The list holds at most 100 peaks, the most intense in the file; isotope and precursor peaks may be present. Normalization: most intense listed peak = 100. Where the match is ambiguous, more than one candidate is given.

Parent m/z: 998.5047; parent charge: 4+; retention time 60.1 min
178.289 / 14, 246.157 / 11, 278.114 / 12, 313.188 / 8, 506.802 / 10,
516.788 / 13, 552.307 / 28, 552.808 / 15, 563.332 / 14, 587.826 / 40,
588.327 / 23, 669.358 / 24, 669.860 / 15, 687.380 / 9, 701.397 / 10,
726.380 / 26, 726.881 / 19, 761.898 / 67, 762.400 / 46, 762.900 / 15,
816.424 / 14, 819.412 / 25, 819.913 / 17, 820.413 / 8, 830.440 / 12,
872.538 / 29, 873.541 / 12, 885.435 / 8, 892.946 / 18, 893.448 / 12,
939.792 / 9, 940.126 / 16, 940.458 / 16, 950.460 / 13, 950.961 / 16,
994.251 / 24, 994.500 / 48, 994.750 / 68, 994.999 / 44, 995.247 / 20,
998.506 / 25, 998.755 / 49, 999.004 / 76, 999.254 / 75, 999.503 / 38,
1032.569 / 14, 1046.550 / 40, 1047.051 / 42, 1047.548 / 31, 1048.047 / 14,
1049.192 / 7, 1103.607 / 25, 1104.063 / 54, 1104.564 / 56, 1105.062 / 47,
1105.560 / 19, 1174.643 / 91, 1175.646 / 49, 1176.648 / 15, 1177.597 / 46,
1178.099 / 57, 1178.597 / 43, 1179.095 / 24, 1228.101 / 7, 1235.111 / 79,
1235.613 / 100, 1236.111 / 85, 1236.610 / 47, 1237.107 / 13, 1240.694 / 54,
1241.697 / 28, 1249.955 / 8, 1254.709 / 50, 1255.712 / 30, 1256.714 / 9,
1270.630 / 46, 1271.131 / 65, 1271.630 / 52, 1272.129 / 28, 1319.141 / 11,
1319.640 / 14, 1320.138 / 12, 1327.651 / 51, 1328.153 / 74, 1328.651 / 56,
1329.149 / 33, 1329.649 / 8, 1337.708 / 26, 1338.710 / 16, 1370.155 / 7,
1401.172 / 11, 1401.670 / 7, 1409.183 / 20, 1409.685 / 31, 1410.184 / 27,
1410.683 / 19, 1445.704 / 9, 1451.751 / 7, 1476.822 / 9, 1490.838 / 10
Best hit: AIQLHPLVC[+57.0215]AAYNADFDGDQMAVHVPLTLEAQLE[+14.0157]AR (fair); else AIQLHPLVC[+57.0215]AAYNADFDGDQMAVHVPLTLE[+14.0157]AQLEAR (speculative)
Identified fragments (best match):
| m/z | ion |
|---|---|
| 246.157 | y2 |
| 278.114 | int YN |
| 313.188 | b3 |
| 516.788 | b9^2 |
| 552.307 | b10^2 |
| 552.808 | b10^2 iso1 |
| 563.332 | b5 |
| 587.826 | b11^2 |
| 588.327 | b11^2 iso1 |
| 669.358 | b12^2 |
| 669.860 | b12^2 iso1 |
| 701.397 | y6 |
| 726.380 | b13^2 |
| 726.881 | b13^2 iso1 |
| 761.898 | b14^2 |
| 762.400 | b14^2 iso1 |
| 762.900 | b14^2 iso2 |
| 819.412 | b15^2 |
| 819.913 | b15^2 iso1 |
| 820.413 | b15^2 iso2 |
| 830.440 | y7 |
| 872.538 | b8 |
| 873.541 | b8 iso1 |
| 885.435 | y24^3 |
| 892.946 | b16^2 |
| 893.448 | b16^2 iso1 |
| 939.792 | y25^3 |
| 940.126 | y25^3 iso1 |
| 940.458 | y25^3 iso2 |
| 950.460 | b17^2 |
| 950.961 | b17^2 iso1 |
| 994.251 | p-NH3^4 |
| 994.500 | p-NH3^4 iso1 |
| 994.750 | p-NH3^4 iso2 |
| 994.999 | p-NH3^4 iso3 |
| 998.506 | p^4 |
| 998.755 | p^4 iso1 |
| 999.004 | p^4 iso2 |
| 999.254 | p^4 iso3 |
| 1032.569 | b9 |
| 1046.550 | y19^2 |
| 1047.051 | y19^2 iso1 |
| 1047.548 | y19^2 iso2 |
| 1048.047 | y19^2 iso3 |
| 1103.607 | b10 |
| 1104.063 | y20^2 |
| 1104.564 | y20^2 iso1 |
| 1105.062 | y20^2 iso2 |
| 1105.560 | y20^2 iso3 |
| 1174.643 | b11 |
| 1175.646 | b11 iso1 |
| 1176.648 | b11 iso2 |
| 1177.597 | y21^2 |
| 1178.099 | y21^2 iso1 |
| 1178.597 | y21^2 iso2 |
| 1179.095 | y21^2 iso3 |
| 1235.111 | y22^2 |
| 1235.613 | y22^2 iso1 |
| 1236.111 | y22^2 iso2 |
| 1236.610 | y22^2 iso3 |
| 1254.709 | y11 |
| 1255.712 | y11 iso1 |
| 1256.714 | y11 iso2 |
| 1270.630 | y23^2 |
| 1271.131 | y23^2 iso1 |
| 1271.630 | y23^2 iso2 |
| 1272.129 | y23^2 iso3 |
| 1319.141 | y24-NH3^2 |
| 1319.640 | y24-NH3^2 iso1 |
| 1320.138 | y24-NH3^2 iso2 |
| 1327.651 | y24^2 |
| 1328.153 | y24^2 iso1 |
| 1328.651 | y24^2 iso2 |
| 1329.149 | y24^2 iso3 |
| 1337.708 | b12 |
| 1338.710 | b12 iso1 |
| 1409.183 | y25^2 |
| 1409.685 | y25^2 iso1 |
| 1410.184 | y25^2 iso2 |
| 1410.683 | y25^2 iso3 |
| 1451.751 | b13 |
| 1490.838 | y13 |

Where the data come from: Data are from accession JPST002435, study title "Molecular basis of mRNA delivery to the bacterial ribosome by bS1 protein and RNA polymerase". Source organism: Escherichia coli. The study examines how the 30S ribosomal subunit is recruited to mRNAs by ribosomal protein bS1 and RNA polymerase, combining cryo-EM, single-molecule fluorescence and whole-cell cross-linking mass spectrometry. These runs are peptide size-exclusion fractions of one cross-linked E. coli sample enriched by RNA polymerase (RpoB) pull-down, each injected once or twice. Sample details: fraction: peptide SEC fraction 5. Proteins were proteolysed with trypsin. The fragmentation method was HCD, and the measurements were made on Orbitrap Fusion Lumos.